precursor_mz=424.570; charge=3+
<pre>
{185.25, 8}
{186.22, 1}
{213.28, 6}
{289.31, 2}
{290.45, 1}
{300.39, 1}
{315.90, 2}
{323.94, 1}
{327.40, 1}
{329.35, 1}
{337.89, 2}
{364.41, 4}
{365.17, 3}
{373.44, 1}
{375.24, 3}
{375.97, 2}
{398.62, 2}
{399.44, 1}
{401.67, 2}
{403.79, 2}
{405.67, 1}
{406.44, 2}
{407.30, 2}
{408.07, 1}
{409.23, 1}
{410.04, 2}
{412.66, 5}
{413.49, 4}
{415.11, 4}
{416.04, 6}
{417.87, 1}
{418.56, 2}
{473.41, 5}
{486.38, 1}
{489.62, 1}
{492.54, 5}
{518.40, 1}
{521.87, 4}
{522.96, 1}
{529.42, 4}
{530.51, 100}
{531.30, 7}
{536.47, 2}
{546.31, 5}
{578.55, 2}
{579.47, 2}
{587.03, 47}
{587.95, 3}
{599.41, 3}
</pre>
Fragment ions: 289.31 (y3), 473.41 (y9++), 530.51 (y10++), 587.03 (y11++), 213.28 (b2), 185.25 (a2)
Possible identities: {"VLNVAEKNDAAK": "99%"}
Mods: none | Calculated mass: 1270.6881 Da | Share of listed intensity explained: 62% | Cleavages seen: 4 of 11 | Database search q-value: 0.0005 | Protein's organism: Magallana gigas | Measured neutral mass: 1270.688 Da | Order taken from the database: V4-D9, A10-K12

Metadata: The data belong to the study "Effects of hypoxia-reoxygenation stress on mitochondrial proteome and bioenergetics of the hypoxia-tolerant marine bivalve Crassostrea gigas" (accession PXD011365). The specimen is from Magallana gigas. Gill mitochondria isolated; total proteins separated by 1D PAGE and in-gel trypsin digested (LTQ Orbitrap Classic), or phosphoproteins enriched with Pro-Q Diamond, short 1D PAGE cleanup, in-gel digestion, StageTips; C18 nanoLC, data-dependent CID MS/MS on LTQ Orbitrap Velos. The sample: material: gill mitochondria; extract: phosphoprotein-enriched mitochondrial proteins. Enzyme used for proteolysis: trypsin. Fragment m/z values are accurate only to about 0.5.